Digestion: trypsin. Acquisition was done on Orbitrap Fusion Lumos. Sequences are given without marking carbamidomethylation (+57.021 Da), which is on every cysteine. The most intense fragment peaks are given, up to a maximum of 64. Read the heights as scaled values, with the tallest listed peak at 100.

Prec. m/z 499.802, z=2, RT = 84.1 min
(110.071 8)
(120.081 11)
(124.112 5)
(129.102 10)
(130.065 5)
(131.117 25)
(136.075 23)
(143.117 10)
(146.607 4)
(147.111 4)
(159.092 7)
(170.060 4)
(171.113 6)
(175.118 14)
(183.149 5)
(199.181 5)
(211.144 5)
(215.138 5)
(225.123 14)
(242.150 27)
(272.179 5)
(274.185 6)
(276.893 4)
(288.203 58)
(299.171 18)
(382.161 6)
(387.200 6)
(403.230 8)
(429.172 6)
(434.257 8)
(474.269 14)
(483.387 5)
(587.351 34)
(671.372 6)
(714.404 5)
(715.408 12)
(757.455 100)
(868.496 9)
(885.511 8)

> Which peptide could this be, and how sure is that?
LQGILADLR, probability 99%

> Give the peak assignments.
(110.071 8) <?>
(120.081 11) <?>
(124.112 5) <?>
(129.102 10) <?>
(130.065 5) <?>
(131.117 25) <?>
(136.075 23) <?>
(143.117 10) <int(GI-CO)>
(146.607 4) <?>
(147.111 4) <?>
(159.092 7) <?>
(170.060 4) <?>
(171.113 6) <int(GI)>
(175.118 14) <y1+>
(183.149 5) <?>
(199.181 5) <?>
(211.144 5) <?>
(215.138 5) <?>
(225.123 14) <b2-NH3+>
(242.150 27) <b2+>
(272.179 5) <?>
(274.185 6) <?>
(276.893 4) <?>
(288.203 58) <y2+>
(299.171 18) <b3+>
(382.161 6) <?>
(387.200 6) <?>
(403.230 8) <y3+>
(429.172 6) <?>
(434.257 8) <y8-H2O++>
(474.269 14) <y4+>
(483.387 5) <?>
(587.351 34) <y5+>
(671.372 6) <?>
(714.404 5) <?>
(715.408 12) <?>
(757.455 100) <y7+>
(868.496 9) <y8-NH3+>
(885.511 8) <y8+>

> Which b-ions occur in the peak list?
b2 and b3.

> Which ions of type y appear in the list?
y1, y2, y3, y4, y5, y7 and y8.